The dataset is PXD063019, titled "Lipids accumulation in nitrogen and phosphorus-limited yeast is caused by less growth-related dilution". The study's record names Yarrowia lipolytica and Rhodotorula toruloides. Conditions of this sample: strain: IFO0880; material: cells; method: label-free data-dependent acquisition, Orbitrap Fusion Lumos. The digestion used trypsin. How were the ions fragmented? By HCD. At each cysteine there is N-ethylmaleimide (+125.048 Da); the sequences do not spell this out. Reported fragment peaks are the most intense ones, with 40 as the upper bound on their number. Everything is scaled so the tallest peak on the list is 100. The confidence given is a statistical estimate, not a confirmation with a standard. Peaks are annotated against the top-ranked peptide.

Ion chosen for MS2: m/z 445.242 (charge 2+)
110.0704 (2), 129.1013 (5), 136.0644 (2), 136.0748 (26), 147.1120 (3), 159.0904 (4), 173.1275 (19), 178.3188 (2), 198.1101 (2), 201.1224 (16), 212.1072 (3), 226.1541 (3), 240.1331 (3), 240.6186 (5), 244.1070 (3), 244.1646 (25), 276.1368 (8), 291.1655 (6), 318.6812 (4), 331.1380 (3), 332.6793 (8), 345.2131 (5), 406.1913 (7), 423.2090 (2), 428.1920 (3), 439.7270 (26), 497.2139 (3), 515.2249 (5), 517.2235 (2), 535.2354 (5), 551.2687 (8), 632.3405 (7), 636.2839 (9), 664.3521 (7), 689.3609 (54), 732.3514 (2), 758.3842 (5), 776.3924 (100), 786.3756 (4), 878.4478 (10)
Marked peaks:
ion	m/z
y1	147.1120
y2	244.1646
y3	345.2131
y5	632.3405
y6	689.3609
y7	776.3924
b2	201.1224
y1-H2O	129.1013
y2-H2O	226.1541
y7-H2O	758.3842
b3-H2O	240.1331
a2	173.1275
GW internal	244.1070
SGW internal	331.1380
imm(W)	159.0904
Top hit: ISGWTTPK
ID confidence: 0.99
Molecular formula: C41H64N10O12
Measured neutral mass: 888.469 Da
Looks chimeric with: REHGALVDVYTEDGSK, charge 4, m/z 444.72; its peaks: y3 291.1655, y4 406.1913, b3 423.2090, y5 535.2354, b5 551.2687, y6 636.2839, b6 664.3521, b8 878.4478